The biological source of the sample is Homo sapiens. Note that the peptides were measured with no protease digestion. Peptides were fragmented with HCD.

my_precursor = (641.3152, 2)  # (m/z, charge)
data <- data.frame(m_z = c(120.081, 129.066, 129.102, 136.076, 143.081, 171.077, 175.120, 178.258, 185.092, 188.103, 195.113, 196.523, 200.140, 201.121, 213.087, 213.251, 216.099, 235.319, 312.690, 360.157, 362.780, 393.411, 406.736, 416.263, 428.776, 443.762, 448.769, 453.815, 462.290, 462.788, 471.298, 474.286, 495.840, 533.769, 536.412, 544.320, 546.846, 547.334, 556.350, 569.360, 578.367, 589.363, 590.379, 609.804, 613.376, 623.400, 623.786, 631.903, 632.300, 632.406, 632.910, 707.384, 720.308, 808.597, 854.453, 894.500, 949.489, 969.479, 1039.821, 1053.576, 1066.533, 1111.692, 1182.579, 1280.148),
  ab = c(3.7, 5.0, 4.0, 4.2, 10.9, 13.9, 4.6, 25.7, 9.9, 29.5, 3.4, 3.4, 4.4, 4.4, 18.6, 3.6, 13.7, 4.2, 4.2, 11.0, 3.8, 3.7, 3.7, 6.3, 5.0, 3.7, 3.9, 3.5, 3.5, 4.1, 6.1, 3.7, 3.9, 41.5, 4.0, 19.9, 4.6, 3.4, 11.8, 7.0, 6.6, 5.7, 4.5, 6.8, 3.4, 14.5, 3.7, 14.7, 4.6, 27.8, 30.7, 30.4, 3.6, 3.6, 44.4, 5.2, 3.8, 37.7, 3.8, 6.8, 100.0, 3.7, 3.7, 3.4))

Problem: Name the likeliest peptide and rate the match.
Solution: NTPDFYQQLR
Confidence: confident, 99%

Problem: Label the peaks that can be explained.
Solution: y1 = 175.12 | y3 = 416.26 | y4 = 544.32 | y5 = 707.38 | y6 = 854.45 | y7 = 969.48 | y8 = 1066.53 | y8 2+ = 533.77 | b2 = 216.10 | b6-H2O = 720.31 | a2 = 188.10 | internal PD-CO = 185.09 | internal PD = 213.09 | internal PDF = 360.16 | F immonium = 120.08 | Y immonium = 136.08

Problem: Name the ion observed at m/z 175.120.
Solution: It is y1 at m/z 175.120: the last residue (R), charge 1+.

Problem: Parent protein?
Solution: cGMP-inhibited 3',5'-cyclic phosphodiesterase 3B (PDE3B, Q13370), residues 560 to 569.

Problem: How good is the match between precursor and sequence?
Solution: We calculate m/z 641.3148, so the error is +0.7 ppm.

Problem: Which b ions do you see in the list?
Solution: b2.